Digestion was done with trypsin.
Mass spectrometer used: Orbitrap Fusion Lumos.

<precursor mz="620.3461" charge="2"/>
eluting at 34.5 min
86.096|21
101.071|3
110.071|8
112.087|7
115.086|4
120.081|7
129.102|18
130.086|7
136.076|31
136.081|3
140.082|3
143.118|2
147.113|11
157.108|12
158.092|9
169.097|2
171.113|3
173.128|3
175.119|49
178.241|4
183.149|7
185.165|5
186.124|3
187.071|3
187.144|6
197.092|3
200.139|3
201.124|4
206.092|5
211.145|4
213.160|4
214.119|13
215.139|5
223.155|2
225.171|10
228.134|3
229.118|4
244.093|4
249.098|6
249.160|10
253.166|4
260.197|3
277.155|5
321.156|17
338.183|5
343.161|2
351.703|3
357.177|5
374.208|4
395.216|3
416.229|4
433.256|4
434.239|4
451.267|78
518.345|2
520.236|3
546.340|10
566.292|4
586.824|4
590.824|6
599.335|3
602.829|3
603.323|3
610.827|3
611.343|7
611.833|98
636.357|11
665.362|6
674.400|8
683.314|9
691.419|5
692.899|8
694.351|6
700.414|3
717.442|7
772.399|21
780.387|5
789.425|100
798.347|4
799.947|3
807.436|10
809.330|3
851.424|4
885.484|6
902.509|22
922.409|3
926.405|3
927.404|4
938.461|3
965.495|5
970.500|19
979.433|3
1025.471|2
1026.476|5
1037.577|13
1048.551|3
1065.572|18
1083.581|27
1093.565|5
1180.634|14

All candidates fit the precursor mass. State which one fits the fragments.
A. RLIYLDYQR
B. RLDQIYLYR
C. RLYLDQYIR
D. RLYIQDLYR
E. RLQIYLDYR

D, that is, RLYIQDLYR. Matching the b and y ions to the spectrum gives 6 for A, 9 for B, 11 for C, 15 for D and 8 for E.

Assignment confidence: 0.99
Annotation: y1 at 175.119, y2 at 338.183, y3 at 451.267, y4 at 566.292, y5 at 694.351, y6 at 807.436, y7 at 970.500, y8 at 1083.581, b3 at 433.256, b4 at 546.340, b5 at 674.400, b6 at 789.425, b6++ at 395.216, b7 at 902.509, b8 at 1065.572, y1-H2O at 157.108, y1-NH3 at 158.092, y2-NH3 at 321.156, y3-NH3 at 434.239, b2-NH3 at 253.166, b3-NH3 at 416.229, b6-NH3 at 772.399, b7-NH3 at 885.484, b8-NH3 at 1048.551, a4 at 518.345, a8 at 1037.577, precursor-H2O++ at 611.343, precursor-NH3++ at 611.833, internal DL-CO at 201.124, internal DL at 229.118, internal QD at 244.093, internal LY-CO at 249.160, internal LY at 277.155, internal IQD at 357.177, Imm-L/I at 86.096, Imm-Q at 101.071, Imm-R-NH3 at 112.087, Imm-Y at 136.076